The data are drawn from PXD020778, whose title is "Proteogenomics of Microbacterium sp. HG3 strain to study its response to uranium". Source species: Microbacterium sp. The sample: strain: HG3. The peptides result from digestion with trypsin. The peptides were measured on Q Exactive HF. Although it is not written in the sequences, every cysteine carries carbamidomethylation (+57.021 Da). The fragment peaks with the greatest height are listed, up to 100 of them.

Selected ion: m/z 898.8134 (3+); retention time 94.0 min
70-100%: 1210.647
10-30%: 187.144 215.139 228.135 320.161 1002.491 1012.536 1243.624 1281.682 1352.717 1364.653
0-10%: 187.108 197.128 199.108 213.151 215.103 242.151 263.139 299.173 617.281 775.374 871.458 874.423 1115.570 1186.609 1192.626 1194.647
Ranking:
  TLATCEVVQLAGVAAPTPENGVEVIR - high, 90%
Precursor mass error: +4.7 ppm
Explained intensity: 82%
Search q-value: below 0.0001
Identified fragments: a2 = 187.144; b2-18 = 197.128; int PT = 199.108; b2 = 215.139; int VQ = 228.135; int QL = 242.151; int AGVA = 299.173; b7 = 775.374; b8 = 874.423; b9 = 1002.491; y9 = 1012.536; b10 = 1115.570; b11 = 1186.609; y11-18 = 1192.626; y11 = 1210.647; b12 = 1243.624; y12 = 1281.682; y13 = 1352.717